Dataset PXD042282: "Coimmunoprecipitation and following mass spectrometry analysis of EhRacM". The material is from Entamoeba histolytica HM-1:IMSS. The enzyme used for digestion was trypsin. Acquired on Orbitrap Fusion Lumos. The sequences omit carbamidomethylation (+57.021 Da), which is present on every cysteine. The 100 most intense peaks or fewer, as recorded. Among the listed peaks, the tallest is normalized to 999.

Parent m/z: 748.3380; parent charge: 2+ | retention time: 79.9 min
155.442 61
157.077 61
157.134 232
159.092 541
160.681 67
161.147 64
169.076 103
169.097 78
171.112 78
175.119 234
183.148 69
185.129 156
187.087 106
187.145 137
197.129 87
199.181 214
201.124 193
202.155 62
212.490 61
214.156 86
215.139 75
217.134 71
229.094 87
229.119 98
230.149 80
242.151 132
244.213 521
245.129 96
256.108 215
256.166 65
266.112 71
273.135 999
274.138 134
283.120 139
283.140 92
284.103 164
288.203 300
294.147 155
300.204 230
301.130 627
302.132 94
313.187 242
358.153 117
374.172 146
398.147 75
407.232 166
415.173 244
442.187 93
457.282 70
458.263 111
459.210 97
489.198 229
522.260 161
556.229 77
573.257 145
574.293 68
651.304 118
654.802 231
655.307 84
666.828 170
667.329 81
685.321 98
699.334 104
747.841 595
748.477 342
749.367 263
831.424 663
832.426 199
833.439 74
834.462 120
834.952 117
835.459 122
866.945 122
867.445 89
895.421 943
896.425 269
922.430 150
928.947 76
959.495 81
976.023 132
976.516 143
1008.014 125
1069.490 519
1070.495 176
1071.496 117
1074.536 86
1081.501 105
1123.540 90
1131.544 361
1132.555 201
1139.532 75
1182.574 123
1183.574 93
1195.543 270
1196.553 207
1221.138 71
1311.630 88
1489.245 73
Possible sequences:
* NWGGWPFEDLM[Oxidation]K, probability 99%
Bond coverage: 8 of 11 | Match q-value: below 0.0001 | Species: Entamoeba histolytica | Residues whose order the peaks leave open: N1-W2, P6-F7, M11-K12
Annotation: imm(W) = 159.092, y2-CH4SO = 230.149, a2 = 273.135, a2 iso1 = 274.138, b2-H2O = 283.120, b2-NH3 = 284.103, y2 = 294.147, b2 = 301.130, b2 iso1 = 302.132, b3 = 358.153, int(PFE) = 374.172, b4-NH3 = 398.147, y3 = 407.232, b4 = 415.173, y4-CH4SO = 458.263, int(PFED) = 489.198, y4 = 522.260, y5 = 651.304, y7-CH4SO = 831.424, y7-CH4SO iso1 = 832.426, y7 = 895.421, y7 iso1 = 896.425, y8 = 1081.501, y10-CH4SO = 1131.544, y10-CH4SO iso1 = 1132.555, y10 = 1195.543, y10 iso1 = 1196.553